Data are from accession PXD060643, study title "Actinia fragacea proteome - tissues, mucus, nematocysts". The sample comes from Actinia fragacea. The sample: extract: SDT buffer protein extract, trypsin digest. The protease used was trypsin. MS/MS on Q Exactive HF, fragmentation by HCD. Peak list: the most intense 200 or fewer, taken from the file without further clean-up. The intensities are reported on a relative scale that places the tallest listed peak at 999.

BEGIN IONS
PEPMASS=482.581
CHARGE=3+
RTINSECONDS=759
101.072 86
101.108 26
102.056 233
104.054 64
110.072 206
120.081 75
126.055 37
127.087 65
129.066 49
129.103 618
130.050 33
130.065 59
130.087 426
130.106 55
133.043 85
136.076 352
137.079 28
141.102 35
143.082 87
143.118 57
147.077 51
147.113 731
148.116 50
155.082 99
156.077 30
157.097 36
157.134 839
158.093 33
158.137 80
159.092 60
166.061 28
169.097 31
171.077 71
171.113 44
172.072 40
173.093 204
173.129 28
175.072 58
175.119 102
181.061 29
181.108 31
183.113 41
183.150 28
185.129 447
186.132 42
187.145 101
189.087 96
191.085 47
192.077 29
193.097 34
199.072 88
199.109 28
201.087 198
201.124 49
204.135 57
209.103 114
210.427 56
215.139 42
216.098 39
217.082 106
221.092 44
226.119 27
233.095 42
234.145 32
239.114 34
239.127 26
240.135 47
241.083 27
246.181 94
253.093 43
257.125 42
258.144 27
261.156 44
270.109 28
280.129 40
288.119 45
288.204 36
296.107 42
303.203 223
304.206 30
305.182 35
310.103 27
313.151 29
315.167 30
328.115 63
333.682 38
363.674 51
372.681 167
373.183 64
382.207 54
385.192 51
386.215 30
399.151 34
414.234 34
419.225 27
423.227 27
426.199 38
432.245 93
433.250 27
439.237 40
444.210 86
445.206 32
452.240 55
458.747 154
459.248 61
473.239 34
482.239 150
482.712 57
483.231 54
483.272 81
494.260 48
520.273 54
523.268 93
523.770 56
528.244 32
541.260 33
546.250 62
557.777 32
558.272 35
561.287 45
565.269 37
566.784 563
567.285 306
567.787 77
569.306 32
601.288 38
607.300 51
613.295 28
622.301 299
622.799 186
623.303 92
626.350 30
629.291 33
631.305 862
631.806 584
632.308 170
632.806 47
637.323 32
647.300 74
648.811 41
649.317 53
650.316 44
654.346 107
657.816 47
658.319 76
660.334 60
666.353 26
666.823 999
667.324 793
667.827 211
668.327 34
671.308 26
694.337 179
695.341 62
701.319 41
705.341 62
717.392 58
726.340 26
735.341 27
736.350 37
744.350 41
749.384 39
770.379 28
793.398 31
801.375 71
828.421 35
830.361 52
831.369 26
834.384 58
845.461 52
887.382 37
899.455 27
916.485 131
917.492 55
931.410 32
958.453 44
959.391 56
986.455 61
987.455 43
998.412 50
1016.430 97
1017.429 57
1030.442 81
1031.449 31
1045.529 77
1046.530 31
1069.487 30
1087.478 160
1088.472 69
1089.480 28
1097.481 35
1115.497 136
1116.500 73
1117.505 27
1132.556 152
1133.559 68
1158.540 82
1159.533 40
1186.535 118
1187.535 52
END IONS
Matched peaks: 101.072 = imm Q, 101.108 = imm K, 102.056 = imm E, 129.103 = y1-H2O, 130.087 = y1-NH3, 147.113 = y1, 148.116 = y1 isotope, 157.097 = int GV, 157.134 = a2, 158.137 = a2 isotope, 173.093 = int AE-CO, 185.129 = b2, 186.132 = b2 isotope, 189.087 = int ES-CO, 199.072 = int ES-H2O, 201.087 = int AE, 217.082 = int ES, 246.181 = y2, 270.109 = int AES-H2O, 288.119 = int AES, 303.203 = y3, 304.206 = y3 isotope, 414.234 = y4-H2O, 423.227 = y7^2, 432.245 = y4, 433.250 = y4 isotope, 458.747 = y8^2, 459.248 = y8^2 isotope, 523.268 = y9^2, 523.770 = y9^2 isotope, 557.777 = y10-H2O^2, 558.272 = y10-NH3^2, 561.287 = y5, 566.784 = y10^2, 567.285 = y10^2 isotope, 567.787 = y10^2 2nd isotope, 601.288 = b6, 622.301 = y11-H2O^2, 622.799 = y11-H2O^2 isotope, 623.303 = y11-H2O^2 2nd isotope, 631.305 = y11^2, 631.806 = y11^2 isotope, 632.308 = y11^2 2nd isotope, 632.806 = y11^2 3rd isotope, 657.816 = y12-H2O^2, 666.823 = y12^2, 667.324 = y12^2 isotope, 667.827 = y12^2 2nd isotope, 668.327 = y12^2 3rd isotope, 717.392 = y6, 828.421 = y7-NH3, 899.455 = y8-NH3, 916.485 = y8, 917.492 = y8 isotope, 1045.529 = y9, 1046.530 = y9 isotope, 1132.556 = y10, 1133.559 = y10 isotope
Peptide candidates:
  LAESEAQREEGVK (prob. 99%)
PTMs: none; Molecular formula: C59H100N18O24; Explained intensity: 59%; Bond coverage: 12 of 12; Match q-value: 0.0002